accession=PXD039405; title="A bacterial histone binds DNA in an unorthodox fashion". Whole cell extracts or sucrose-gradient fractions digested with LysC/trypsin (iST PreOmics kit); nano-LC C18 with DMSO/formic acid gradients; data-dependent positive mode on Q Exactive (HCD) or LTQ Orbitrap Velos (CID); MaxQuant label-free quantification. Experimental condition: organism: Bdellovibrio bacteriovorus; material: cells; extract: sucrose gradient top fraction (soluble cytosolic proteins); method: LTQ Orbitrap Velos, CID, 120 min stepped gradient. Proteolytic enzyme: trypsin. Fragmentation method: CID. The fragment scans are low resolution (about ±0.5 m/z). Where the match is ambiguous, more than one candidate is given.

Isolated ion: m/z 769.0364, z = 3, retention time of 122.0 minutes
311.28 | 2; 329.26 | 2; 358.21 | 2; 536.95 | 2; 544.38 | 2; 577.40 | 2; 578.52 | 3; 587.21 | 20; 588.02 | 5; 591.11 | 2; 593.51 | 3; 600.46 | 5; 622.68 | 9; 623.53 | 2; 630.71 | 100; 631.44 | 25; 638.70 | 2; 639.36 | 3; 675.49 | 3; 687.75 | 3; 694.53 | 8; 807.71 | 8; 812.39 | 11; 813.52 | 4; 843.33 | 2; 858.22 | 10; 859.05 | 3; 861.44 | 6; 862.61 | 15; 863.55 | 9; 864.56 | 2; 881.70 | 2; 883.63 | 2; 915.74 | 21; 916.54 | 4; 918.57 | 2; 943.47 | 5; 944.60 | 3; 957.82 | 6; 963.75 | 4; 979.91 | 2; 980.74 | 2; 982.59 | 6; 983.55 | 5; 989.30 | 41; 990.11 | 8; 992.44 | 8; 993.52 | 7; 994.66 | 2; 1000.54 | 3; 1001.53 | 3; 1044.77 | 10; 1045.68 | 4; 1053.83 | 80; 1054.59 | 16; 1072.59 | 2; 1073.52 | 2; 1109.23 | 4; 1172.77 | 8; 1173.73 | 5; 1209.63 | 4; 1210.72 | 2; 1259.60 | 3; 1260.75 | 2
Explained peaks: 329.26 is b3; 591.11 is b5; 593.51 is y10^2; 694.53 is y12^2; 812.39 is y7; 813.52 is y7 iso1; 858.22 is y15^2; 915.74 is y16^2; 918.57 is b8; 943.47 is y8; 944.60 is y8 iso1; 989.30 is y17^2; 1044.77 is y18-18^2; 1053.83 is y18^2; 1072.59 is y9
Candidates:
* AQEFDTILSDIEMPHM[+15.9949]NGLK [confident]
Precursor mass error: +4.7 ppm
Matched intensity: 37%
Cleavages seen: 9 of 19
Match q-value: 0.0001
Organism: Bdellovibrio bacteriovorus
Neutral mass: 2304.087 Da
Order not fixed by the main ion series: A1-Q2, T6-L8, S9-D10, P14-K20